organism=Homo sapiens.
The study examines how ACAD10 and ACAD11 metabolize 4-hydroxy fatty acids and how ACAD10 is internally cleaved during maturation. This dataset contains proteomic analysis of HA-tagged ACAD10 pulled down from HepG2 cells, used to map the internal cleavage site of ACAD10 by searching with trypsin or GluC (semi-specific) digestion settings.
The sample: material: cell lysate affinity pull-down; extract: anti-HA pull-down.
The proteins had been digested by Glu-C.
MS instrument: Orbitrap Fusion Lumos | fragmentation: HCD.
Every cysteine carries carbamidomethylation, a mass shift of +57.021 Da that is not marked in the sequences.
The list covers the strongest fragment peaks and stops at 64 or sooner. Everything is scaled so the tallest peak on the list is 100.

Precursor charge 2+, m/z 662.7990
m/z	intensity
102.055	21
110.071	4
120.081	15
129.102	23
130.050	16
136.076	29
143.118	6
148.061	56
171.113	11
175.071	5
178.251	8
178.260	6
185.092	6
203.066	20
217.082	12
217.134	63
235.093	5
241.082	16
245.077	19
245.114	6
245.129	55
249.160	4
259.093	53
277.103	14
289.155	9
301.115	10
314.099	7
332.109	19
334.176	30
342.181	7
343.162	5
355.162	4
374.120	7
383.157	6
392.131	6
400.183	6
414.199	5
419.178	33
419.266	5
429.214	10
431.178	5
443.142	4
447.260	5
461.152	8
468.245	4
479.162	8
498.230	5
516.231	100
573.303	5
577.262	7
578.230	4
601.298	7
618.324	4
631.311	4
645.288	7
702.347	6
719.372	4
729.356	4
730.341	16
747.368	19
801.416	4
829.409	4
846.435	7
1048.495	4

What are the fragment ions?
102.055: immonium E, 130.050: y1-H2O, 136.076: immonium Y, 143.118: a2, 148.061: y1, 171.113: b2, 259.093: y2-H2O, 277.103: y2, 301.115: int. GNE, 314.099: int. SDE-H2O, 332.109: int. SDE, 334.176: b3, 343.162: int. NEV, 374.120: y3-H2O, 392.131: y3, 400.183: int. GNEV, 414.199: int. LGNE, 419.266: a4, 431.178: int. EVSD, 447.260: b4, 461.152: y4-H2O, 479.162: y4, 578.230: y5, 601.298: b6-NH3, 618.324: b6, 719.372: a7, 729.356: b7-H2O, 730.341: b7-NH3, 747.368: b7, 829.409: b8-NH3, 846.435: b8, 1048.495: b10

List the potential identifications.
VAYLGNEVSDEE - 99%

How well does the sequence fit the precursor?
Calculation gives m/z 662.7988, hence an error of +0.3 ppm.